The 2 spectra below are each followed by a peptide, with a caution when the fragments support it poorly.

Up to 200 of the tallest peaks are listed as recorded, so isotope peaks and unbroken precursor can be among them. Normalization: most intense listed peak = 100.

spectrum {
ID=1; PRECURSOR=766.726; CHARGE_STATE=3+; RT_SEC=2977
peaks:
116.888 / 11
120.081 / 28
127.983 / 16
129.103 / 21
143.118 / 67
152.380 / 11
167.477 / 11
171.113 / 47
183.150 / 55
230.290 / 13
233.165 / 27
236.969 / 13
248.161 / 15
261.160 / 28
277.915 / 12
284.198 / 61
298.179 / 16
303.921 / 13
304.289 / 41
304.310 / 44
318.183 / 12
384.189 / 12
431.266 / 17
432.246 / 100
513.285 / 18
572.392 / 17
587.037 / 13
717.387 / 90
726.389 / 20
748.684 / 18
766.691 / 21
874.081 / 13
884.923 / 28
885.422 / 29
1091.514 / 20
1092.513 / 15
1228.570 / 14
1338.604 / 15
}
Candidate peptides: {"AVIFVPISGWHGDNMIEPSTK": "90%"}
Formula: C105H160N26O30S
Fragment matches: y2+ (248.161); y4+ (432.246); y10+ (1091.514); y11+ (1228.570); y16++ (884.923); b2+ (171.113); b3+ (284.198); b4+ (431.266); y1-H2O+ (129.103); a2+ (143.118); internal IF-CO (233.165); internal IF (261.160); internal PIS (298.179); immonium F (120.081); y16++ M+1 (885.422); y10+ M+1 (1092.513)

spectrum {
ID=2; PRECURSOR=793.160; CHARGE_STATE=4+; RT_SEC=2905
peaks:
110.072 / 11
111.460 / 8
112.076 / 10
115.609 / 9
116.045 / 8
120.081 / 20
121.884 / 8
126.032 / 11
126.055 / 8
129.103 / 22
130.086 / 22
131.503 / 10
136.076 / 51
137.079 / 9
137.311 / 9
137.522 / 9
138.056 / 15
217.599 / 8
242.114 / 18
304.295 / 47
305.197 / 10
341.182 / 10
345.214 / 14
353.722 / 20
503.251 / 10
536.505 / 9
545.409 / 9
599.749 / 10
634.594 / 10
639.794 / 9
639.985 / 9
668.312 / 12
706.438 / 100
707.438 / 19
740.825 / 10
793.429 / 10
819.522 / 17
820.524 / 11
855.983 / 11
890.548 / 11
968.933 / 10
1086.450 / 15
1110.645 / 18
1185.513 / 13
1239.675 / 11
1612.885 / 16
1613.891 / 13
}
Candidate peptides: {"TTGIVMDSGDGVSHTVPIYEGYALPHAILR": "60%"}
Fragment matches: y5++ (305.197); y6+ (706.438); y6++ (353.722); y7+ (819.522); y10+ (1110.645); y11+ (1239.675); y14+ (1612.885); b3-H2O+ (242.114); internal PIYE (503.251); immonium H (110.072); immonium Y (136.076); immonium Y M+1 (137.079); y6+ M+1 (707.438); y7+ M+1 (820.524); y14+ M+1 (1613.891)

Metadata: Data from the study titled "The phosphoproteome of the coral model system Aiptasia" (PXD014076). The sample derives from Exaiptasia diaphana. Experimental condition: material: whole anemones; extract: TiO2 phosphopeptide enrichment after high pH fractionation. The enzyme used for digestion was trypsin. Peptides were fragmented with HCD.